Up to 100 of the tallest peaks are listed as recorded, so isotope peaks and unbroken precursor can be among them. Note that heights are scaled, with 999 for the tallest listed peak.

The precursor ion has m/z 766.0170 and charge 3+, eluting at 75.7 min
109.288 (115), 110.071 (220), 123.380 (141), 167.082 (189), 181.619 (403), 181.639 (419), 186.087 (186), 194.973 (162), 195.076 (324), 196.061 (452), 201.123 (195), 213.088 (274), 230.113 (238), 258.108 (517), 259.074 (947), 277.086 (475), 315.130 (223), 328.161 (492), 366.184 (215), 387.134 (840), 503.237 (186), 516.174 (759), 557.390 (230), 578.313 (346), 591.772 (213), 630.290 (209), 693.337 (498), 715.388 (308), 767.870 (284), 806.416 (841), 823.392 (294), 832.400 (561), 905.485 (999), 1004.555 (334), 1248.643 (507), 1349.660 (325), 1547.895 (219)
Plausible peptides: {"EM[Oxidation]QEVEGQTDEVVLDHLHAT": 0.99}
Theoretical neutral mass: 2295.0325 Da | Intensity explained: 70% | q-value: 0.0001
Annotation: y8 at 905.485, b2-H2O at 259.074, y7 at 806.416, b3-H2O at 387.134, b4-H2O at 516.174, y15^2 at 832.400, int. QE at 258.108, y6 at 693.337, y3 at 328.161, b2 at 277.086, y5 at 578.313, y9 at 1004.555, y12 at 1349.660, y15-H2O^2 at 823.392, y14^2 at 767.870, b2-CH4SO at 213.088, int. QT at 230.113, int. EGQ at 315.130, imm. H at 110.071, int. DHLH at 503.237, int. GQ at 186.087

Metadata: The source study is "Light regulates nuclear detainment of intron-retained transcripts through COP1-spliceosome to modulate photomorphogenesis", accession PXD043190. The sample was taken from Arabidopsis thaliana. The sample: genotype: DCS1 overexpression (YFP tag); treatment: immunoprecipitation bait DCS1 (YFP tag). Digestion of the proteins employed trypsin. MS/MS on Orbitrap Fusion, fragmentation by HCD.